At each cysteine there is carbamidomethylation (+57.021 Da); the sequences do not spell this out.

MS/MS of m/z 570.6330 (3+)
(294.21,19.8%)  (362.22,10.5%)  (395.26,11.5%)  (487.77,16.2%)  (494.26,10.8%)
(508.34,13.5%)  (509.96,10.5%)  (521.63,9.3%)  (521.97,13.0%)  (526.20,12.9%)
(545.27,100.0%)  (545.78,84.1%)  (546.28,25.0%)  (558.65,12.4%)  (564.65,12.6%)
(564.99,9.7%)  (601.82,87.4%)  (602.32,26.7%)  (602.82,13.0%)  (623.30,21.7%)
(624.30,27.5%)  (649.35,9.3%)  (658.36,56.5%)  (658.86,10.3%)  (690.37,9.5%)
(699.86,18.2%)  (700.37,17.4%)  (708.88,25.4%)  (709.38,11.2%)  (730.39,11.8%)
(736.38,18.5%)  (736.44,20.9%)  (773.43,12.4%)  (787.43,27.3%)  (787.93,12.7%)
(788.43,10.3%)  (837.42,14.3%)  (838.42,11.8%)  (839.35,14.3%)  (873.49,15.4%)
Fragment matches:
294.21	y2
395.26	y3
508.34	y4
736.44	y6
873.49	y7
730.39	y12^2
494.26	b4
623.30	b5
837.42	b7
545.27	b9^2
601.82	b10^2
658.36	b11^2
708.88	b12^2
362.22	b3-H2O
649.35	b11-H2O^2
487.77	b8^2 or y8^2
564.65	p-H2O^3
Candidate: HLENELTHDIITKF
Match confidence: 0.99
Modifications: none
Intensity explained: 52%
Cleavages seen: 9 of 13
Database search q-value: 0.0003
Measured neutral mass: 1708.877 Da
Termini: one end was not made by the enzyme

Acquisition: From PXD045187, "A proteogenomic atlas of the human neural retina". The sample is from Homo sapiens. Experimental condition: material: neural retina; clinical group: healthy (no visual impairment). Protease: chymotrypsin. The mass spectrometer was timsTOF Pro 2. Fragment tolerance: 0.5 m/z.